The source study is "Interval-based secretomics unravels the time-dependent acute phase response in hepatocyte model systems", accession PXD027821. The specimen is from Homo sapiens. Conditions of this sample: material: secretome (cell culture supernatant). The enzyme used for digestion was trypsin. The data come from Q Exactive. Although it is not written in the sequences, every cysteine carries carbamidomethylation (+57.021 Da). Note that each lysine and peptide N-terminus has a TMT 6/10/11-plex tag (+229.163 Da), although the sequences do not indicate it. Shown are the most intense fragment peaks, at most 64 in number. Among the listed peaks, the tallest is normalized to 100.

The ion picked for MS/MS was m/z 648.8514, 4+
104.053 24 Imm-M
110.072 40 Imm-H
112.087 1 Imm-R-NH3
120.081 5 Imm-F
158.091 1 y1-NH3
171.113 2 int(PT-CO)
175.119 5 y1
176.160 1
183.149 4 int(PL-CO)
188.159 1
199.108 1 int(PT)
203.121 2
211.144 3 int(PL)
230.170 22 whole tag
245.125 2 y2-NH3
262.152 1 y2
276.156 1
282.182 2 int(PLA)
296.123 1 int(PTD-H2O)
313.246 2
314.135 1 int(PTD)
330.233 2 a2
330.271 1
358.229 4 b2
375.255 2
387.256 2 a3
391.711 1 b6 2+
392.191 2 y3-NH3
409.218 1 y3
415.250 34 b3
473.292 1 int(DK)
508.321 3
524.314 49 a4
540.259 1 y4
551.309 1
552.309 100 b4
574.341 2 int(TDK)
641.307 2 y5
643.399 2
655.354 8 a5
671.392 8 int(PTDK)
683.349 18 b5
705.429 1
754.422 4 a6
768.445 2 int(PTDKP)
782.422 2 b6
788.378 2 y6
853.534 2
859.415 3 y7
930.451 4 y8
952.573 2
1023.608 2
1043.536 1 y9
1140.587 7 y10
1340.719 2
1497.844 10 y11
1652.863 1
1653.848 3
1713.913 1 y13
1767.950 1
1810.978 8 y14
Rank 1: GAGHMVPTDKPLAAFTMFSR (prob. 0.99)
PTMs: only the fixed ones | Chemical formula: C111[13C]8H188N28[15N]2O30S2 | Share of listed intensity explained: 93% | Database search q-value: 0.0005 | Protein's organism: Homo sapiens | Observed mass: 2591.376 Da